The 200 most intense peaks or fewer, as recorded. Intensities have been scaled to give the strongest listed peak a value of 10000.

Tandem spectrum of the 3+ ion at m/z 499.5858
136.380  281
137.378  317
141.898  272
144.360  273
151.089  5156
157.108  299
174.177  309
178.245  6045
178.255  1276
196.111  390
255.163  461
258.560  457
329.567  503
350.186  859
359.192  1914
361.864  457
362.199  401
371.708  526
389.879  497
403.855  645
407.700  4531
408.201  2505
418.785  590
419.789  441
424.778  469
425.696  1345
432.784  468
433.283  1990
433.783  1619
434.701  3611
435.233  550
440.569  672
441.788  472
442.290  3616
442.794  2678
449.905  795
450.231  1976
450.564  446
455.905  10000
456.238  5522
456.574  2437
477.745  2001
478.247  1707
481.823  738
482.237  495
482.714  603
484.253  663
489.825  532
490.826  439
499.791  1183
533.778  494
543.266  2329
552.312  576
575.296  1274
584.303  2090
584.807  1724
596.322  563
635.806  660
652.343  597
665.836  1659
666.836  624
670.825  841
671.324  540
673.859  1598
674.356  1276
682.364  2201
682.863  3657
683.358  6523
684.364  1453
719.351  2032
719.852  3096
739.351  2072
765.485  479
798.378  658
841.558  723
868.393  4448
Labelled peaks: 350.186 (b5^2), 407.700 (b6^2), 408.201 (b6^2+i), 477.745 (y7^2), 478.247 (y7^2+i), 533.778 (b8-17^2), 543.266 (b4), 584.303 (b9-17^2), 584.807 (b9-17^2+i), 665.836 (b10-17^2), 670.825 (y10^2), 671.324 (y10^2+i), 683.358 (y5), 684.364 (y5+i), 798.378 (y6)
Ranked matches:
* RAWERDLRTYM: 0.90
Molecular formula: C65H101N21O18S; Calculated mass: 1495.7354 Da; Precursor mass error: +0.1 ppm; Explained intensity: 25%; Protein: G patch domain and ankyrin repeat-containing protein 1 (GPANK1, O95872); Residues: 342-352; Measured neutral mass: 1495.736 Da; Residues whose order the peaks leave open: A2-E4, L7-M11

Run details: Sample from Homo sapiens. The sample: material: CD34-enriched hematopoietic progenitor cells from mobilized blood; clinical group: benign (no hematological malignancy); extract: HLA class I peptides (W6/32 immunoaffinity); method: nano-LC-MS/MS, Orbitrap Fusion Lumos, CID, positive. The analysis was done without digesting the sample with a protease. Fragmentation method: CID.